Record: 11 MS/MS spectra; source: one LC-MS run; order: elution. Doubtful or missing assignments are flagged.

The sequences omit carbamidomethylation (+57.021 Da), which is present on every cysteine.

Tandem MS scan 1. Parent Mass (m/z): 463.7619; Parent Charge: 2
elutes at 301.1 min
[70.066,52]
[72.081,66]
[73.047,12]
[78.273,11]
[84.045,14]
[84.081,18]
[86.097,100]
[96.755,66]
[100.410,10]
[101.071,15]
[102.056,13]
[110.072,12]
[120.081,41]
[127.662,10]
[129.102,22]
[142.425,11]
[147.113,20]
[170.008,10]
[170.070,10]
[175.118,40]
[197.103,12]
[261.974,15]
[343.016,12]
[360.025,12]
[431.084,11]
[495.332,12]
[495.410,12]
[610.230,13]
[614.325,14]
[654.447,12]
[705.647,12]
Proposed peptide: not identified

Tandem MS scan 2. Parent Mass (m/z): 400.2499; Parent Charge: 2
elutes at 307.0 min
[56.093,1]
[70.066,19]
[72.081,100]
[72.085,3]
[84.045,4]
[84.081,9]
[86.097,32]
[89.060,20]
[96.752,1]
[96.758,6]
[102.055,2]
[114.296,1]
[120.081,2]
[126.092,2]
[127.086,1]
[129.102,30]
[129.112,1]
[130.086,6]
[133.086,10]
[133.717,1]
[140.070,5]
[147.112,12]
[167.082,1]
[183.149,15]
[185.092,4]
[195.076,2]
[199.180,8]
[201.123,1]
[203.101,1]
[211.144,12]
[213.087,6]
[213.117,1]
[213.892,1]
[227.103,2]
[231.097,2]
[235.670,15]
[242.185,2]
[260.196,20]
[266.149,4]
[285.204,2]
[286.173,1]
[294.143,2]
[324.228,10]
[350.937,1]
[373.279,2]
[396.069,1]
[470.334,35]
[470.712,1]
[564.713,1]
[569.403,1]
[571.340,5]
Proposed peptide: ETVPILK [75%]
Peak identities:
- 70.066: imm P
- 72.081: imm V
- 84.045: imm E-H2O
- 84.081: imm K-NH3
- 86.097: imm L/I
- 102.055: a1
- 129.102: y1-H2O
- 130.086: y1-NH3
- 147.112: y1
- 183.149: internal PI-CO
- 201.123: internal TV
- 203.101: a2
- 211.144: internal PI
- 213.087: b2-H2O
- 231.097: b2
- 235.670: y4²⁺
- 242.185: y2-H2O
- 260.196: y2
- 285.204: y5²⁺
- 324.228: internal PIL
- 373.279: y3
- 470.334: y4
- 569.403: y5

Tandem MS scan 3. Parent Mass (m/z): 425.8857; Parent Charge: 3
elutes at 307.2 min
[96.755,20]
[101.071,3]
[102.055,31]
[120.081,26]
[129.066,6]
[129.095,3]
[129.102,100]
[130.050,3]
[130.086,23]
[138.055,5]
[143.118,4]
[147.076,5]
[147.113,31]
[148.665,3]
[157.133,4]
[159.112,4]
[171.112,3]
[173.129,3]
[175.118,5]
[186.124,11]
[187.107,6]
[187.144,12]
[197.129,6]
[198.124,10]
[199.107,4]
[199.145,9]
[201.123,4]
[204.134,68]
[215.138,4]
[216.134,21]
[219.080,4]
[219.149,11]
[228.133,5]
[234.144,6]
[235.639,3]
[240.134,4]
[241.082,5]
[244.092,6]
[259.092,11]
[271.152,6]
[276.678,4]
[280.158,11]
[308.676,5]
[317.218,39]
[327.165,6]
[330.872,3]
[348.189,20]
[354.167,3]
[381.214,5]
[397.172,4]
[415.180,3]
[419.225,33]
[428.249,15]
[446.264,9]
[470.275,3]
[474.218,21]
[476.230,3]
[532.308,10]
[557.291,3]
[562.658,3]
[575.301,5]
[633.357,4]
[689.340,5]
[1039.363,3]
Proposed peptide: unassigned

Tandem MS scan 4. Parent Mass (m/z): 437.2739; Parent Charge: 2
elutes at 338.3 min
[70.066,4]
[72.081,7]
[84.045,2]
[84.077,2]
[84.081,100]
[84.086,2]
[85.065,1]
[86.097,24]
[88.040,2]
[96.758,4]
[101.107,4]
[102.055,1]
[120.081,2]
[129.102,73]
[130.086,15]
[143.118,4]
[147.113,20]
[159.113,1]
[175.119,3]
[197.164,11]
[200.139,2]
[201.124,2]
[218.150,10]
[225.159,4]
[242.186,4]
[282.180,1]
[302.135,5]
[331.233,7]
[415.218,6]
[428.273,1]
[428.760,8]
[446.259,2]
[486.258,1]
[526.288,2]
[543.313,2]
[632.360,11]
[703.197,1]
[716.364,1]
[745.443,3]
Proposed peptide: KLSVDIAK [95%]
Peak identities:
- 72.081: imm V
- 84.081: imm K-NH3
- 86.097: imm L/I
- 88.040: imm D
- 101.107: a1
- 129.102: y1-H2O
- 130.086: y1-NH3
- 147.113: y1
- 200.139: y2-H2O
- 201.124: y2-NH3
- 218.150: y2
- 225.159: b2-NH3
- 242.186: b2
- 302.135: internal SVD
- 331.233: y3
- 415.218: internal LSVD
- 428.760: precursor-NH3²⁺
- 446.259: y4
- 526.288: b5-NH3
- 543.313: b5
- 632.360: y6
- 745.443: y7

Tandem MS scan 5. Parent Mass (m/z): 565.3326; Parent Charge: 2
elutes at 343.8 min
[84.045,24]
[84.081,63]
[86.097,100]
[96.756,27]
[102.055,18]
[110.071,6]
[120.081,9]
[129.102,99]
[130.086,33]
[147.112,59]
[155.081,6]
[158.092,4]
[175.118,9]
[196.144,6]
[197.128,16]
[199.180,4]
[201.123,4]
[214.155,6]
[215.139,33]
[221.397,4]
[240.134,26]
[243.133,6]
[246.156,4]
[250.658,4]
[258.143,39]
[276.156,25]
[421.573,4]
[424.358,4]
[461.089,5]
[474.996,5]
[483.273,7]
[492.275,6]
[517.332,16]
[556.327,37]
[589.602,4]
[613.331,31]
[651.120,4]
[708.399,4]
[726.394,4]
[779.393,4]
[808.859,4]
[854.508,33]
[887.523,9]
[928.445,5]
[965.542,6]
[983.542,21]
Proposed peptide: EIVRDIKEK [50%]
Peak identities:
- 84.045: imm E-H2O
- 84.081: imm K-NH3
- 86.097: imm L/I
- 102.055: a1
- 129.102: y1-H2O
- 130.086: y1-NH3
- 147.112: y1
- 215.139: a2
- 243.133: b2
- 250.658: y4-NH3²⁺
- 258.143: y2-H2O
- 276.156: y2
- 483.273: b8-H2O²⁺
- 492.275: b8²⁺
- 517.332: y4
- 556.327: precursor-H2O²⁺
- 613.331: b5
- 708.399: b6-H2O
- 854.508: b7
- 887.523: y7
- 965.542: b8-H2O
- 983.542: b8

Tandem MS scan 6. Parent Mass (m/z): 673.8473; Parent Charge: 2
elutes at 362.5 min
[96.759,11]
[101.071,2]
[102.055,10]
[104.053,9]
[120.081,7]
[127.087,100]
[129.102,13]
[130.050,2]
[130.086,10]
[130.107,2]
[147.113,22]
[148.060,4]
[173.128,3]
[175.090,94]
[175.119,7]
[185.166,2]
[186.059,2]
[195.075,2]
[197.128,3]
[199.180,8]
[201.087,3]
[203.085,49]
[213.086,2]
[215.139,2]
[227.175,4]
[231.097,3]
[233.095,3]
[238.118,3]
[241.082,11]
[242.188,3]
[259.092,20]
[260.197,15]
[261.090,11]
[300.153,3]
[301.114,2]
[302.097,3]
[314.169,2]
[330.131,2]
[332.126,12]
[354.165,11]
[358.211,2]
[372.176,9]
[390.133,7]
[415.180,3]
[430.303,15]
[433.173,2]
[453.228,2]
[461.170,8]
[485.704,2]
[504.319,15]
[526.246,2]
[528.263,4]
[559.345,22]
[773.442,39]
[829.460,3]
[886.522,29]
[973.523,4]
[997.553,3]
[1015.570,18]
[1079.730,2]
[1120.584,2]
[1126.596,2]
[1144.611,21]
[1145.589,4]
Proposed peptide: unidentified

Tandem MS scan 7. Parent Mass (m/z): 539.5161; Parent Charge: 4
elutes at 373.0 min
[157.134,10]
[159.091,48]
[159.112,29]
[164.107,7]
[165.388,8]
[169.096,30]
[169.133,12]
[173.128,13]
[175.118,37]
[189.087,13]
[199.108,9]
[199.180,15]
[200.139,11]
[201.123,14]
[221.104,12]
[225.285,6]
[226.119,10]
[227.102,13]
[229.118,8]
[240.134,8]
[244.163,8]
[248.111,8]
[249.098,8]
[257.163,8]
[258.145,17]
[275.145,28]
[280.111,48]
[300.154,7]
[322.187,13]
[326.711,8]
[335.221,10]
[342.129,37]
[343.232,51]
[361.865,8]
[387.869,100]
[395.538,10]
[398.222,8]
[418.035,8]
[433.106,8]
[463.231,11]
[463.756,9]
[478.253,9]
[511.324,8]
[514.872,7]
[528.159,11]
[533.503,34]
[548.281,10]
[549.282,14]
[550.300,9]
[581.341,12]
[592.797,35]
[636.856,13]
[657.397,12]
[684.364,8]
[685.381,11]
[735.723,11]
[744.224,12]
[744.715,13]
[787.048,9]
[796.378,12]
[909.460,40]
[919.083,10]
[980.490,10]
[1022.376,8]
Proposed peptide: not identified

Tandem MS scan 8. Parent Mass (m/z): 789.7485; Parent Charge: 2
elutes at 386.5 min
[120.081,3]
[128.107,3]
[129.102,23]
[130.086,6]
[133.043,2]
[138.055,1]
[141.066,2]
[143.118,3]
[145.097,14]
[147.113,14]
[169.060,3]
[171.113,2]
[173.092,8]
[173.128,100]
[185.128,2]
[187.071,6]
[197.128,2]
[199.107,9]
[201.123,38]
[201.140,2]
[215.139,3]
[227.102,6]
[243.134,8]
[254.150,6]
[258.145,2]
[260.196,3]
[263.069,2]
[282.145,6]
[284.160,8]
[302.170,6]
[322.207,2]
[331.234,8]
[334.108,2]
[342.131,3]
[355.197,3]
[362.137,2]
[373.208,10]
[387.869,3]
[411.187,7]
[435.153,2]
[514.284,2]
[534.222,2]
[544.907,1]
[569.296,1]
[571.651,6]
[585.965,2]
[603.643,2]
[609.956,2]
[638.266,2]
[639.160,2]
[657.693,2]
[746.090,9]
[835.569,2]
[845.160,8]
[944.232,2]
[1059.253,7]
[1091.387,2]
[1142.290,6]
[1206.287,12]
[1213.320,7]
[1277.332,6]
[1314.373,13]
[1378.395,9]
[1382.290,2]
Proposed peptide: no reliable match

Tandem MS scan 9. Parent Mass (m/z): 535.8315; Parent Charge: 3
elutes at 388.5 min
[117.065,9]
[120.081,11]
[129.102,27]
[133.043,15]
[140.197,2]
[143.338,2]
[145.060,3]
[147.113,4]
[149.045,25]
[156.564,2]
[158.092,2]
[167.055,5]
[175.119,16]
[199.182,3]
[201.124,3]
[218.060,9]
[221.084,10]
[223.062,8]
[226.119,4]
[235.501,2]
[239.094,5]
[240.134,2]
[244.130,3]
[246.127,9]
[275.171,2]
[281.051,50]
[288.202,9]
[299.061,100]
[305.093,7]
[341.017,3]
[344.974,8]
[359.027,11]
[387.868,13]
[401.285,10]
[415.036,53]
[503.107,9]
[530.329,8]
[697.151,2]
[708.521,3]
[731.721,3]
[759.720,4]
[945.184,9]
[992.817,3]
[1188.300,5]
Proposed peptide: no reliable match

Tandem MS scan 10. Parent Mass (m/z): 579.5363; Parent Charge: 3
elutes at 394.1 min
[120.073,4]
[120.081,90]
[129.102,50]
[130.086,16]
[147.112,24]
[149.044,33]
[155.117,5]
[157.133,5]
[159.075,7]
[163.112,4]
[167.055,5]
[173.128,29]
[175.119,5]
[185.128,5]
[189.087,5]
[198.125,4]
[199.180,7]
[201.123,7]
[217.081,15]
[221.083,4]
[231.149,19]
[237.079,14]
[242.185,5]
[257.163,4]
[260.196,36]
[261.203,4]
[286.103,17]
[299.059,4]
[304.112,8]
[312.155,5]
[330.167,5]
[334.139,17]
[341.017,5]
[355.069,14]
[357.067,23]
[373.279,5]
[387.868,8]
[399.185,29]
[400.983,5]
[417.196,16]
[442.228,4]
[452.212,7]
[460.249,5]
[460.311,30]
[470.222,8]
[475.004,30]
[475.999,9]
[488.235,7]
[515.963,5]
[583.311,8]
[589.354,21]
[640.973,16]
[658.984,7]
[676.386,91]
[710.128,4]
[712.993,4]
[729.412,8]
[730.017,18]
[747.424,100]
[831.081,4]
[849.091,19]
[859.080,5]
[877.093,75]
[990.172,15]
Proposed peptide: no confident match

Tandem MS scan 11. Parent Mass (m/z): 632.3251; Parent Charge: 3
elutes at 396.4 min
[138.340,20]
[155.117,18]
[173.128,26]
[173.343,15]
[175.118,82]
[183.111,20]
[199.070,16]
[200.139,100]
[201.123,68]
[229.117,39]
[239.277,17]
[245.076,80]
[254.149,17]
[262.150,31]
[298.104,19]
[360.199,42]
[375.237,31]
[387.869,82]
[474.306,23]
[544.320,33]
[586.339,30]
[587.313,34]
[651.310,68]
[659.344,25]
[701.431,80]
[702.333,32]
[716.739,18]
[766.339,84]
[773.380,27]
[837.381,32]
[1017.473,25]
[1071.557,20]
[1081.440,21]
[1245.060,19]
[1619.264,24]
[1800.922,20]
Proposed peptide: no peptide assigned

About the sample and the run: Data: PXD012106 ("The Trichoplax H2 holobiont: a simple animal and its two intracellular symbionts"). The sample was obtained from Trichoplax sp. H2. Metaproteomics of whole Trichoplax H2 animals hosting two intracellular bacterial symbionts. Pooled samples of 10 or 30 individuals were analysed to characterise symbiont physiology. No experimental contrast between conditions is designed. Conditions of this sample: material: whole animals. Proteins were digested with trypsin. Fragmentation: HCD; instrument: Q Exactive.